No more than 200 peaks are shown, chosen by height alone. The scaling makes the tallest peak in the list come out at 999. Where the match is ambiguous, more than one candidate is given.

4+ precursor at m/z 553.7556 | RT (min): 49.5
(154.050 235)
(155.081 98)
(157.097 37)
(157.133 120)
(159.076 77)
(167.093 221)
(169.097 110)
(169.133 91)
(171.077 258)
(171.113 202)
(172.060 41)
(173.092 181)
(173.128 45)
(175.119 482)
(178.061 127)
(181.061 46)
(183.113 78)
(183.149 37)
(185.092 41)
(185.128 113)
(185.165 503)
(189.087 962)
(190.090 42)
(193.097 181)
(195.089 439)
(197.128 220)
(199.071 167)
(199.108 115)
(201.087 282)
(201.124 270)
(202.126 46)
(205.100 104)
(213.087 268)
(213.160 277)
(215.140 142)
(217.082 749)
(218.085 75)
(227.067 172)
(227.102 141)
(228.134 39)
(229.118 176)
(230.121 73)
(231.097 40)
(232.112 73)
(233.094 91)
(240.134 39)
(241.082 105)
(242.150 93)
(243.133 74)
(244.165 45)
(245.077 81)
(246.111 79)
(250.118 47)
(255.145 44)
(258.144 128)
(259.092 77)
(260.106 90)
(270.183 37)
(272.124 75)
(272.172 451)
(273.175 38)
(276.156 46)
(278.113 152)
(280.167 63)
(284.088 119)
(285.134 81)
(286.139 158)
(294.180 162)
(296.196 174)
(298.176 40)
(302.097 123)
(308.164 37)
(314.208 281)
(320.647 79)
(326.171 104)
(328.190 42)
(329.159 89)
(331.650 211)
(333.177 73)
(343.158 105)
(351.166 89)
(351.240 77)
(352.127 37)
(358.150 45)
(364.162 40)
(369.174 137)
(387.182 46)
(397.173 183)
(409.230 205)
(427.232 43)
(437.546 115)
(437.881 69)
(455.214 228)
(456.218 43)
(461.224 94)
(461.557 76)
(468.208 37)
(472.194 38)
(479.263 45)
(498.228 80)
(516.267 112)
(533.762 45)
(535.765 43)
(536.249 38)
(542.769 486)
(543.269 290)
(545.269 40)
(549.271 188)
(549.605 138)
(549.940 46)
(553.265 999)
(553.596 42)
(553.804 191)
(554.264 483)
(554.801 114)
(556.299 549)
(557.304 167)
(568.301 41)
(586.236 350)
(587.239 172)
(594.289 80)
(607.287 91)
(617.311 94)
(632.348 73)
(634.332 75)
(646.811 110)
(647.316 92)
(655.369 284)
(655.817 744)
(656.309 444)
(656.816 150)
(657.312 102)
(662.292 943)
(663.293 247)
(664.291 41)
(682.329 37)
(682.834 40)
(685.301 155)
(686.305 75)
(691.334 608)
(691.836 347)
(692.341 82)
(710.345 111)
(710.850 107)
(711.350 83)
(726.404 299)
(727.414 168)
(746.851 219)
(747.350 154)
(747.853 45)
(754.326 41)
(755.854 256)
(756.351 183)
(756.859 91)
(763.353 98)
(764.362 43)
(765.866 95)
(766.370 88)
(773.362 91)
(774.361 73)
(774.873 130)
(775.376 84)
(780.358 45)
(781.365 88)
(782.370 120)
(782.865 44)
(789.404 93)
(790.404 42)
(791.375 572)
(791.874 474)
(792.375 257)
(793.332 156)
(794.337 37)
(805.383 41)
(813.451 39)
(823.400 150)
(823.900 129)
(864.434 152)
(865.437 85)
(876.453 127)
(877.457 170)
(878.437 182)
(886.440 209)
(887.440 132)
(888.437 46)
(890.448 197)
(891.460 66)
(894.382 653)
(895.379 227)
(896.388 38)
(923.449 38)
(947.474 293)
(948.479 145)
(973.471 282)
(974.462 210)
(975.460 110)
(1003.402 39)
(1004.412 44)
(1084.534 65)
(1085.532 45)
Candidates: {"SEEDGLAEAPEHGTTATFH(+57.02)R": 0.75}
Observed mass: 2210.993 Da
Annotated peaks: y1 at 175.12 | a2 at 189.09 | a2 13C at 190.09 | b2-H2O at 199.07 | b2 at 217.08 | b2 13C at 218.09 | int GLA at 242.15 | int AEA at 272.12 | int EDG-H2O at 284.09 | int DGL at 286.14 | int EDG at 302.10 | int PEH at 364.16 | y11 3+ at 437.55 | y11 3+ 13C at 437.88 | y12 3+ at 461.22 | y12 3+ 13C at 461.56 | y3 at 516.27 | y9-H2O 2+ at 533.76 | y9 2+ at 542.77 | y9 2+ 13C at 543.27 | y10 2+ at 607.29 | y4 at 617.31 | y11-H2O 2+ at 646.81 | y11-H2O 2+ 13C at 647.32 | y11 2+ at 655.82 | y12-H2O 2+ at 682.33 | y12-H2O 2+ 13C at 682.83 | y12 2+ at 691.33 | y12 2+ 13C at 691.84 | y12 2+ 13C2 at 692.34 | y13-H2O 2+ at 746.85 | y13-H2O 2+ 13C at 747.35 | y13-H2O 2+ 13C2 at 747.85 | y13 2+ at 755.85 | y13 2+ 13C at 756.35 | y13 2+ 13C2 at 756.86 | y14-H2O 2+ at 782.37 | y14-H2O 2+ 13C at 782.87 | y6 at 789.40 | y6 13C at 790.40 | y14 2+ at 791.38 | y14 2+ 13C at 791.87 | y14 2+ 13C2 at 792.38 | y7 at 890.45 | y8 at 947.47 | y8 13C at 948.48 | y9 at 1084.53 | y9 13C at 1085.53

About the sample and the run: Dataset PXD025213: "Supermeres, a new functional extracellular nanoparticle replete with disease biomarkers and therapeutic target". Species of origin: Homo sapiens. Protein cleavage by trypsin. Tandem mass spectra were obtained on Q Exactive Plus by means of HCD fragmentation.